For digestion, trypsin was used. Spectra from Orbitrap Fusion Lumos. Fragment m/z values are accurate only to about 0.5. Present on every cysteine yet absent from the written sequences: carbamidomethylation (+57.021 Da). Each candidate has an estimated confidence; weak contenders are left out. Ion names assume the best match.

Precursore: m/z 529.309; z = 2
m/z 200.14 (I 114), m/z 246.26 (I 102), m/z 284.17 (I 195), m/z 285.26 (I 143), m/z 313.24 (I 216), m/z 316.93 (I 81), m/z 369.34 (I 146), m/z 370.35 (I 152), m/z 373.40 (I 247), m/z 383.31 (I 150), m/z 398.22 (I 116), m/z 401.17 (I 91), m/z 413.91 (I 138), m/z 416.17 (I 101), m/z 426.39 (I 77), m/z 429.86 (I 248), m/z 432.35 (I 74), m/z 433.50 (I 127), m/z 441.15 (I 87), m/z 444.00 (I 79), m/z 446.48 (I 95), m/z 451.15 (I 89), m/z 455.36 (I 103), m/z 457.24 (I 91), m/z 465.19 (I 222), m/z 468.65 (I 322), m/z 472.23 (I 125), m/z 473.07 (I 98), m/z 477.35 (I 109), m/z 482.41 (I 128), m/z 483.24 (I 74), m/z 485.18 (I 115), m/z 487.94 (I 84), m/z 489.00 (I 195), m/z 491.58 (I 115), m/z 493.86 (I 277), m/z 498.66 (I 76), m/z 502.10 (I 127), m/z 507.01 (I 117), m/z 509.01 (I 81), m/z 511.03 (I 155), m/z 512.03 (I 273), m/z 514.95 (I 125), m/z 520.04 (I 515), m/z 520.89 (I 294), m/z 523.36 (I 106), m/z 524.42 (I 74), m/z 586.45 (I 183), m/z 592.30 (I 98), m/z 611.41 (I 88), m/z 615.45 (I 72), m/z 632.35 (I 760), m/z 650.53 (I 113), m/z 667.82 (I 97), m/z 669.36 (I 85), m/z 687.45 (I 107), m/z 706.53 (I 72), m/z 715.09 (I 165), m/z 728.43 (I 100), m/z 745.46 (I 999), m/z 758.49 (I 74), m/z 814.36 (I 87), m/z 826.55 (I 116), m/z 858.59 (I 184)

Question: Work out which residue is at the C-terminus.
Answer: Arginine, symbol R.

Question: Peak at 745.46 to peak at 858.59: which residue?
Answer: Subtraction gives 113.13, which matches the residue mass of leucine or isoleucine (L/I) (113.08).

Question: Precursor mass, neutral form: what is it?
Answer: 1056.603 Da, from (m/z − 1.00728) × 2.

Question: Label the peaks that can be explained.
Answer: y6 (632.35), y6^2 (316.93), y7 +I (745.46), y7^2 (373.40), y8 +I (858.59), b3 +AGA (200.14), b4 +I (313.24), b5 +I (426.39), b9 (826.55), y6-NH3 (615.45), precursor-H2O^2 (520.04)

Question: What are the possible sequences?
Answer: AGAIITNKGGR - 99%

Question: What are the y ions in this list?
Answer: y6, y7 and y8.

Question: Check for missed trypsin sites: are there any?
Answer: Yes; the enzyme missed 1, after K8.